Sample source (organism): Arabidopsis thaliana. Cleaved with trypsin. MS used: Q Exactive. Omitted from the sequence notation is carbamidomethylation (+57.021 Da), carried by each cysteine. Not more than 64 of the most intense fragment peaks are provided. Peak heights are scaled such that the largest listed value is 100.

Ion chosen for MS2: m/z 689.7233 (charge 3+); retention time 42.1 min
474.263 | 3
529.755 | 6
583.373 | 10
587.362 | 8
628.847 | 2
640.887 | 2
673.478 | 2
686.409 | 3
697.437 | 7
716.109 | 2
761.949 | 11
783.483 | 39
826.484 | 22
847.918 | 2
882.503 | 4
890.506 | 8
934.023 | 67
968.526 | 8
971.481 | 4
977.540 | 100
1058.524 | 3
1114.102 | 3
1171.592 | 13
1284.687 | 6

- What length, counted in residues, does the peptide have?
  It contains 18 residues.

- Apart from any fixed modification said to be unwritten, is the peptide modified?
  No.

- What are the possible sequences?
  ISSQEELDRLLPVLEAVR (confidence 99%)

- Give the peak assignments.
  474.263 = y4; 529.755 = b9++; 583.373 = y10++; 587.362 = y5; 640.887 = y11++; 686.409 = y6; 697.437 = y12++; 761.949 = y13++; 783.483 = y7; 826.484 = y14++; 890.506 = y15++; 934.023 = y16++; 968.526 = y17-H2O++; 977.540 = y17++; 1058.524 = b9; 1171.592 = b10; 1284.687 = b11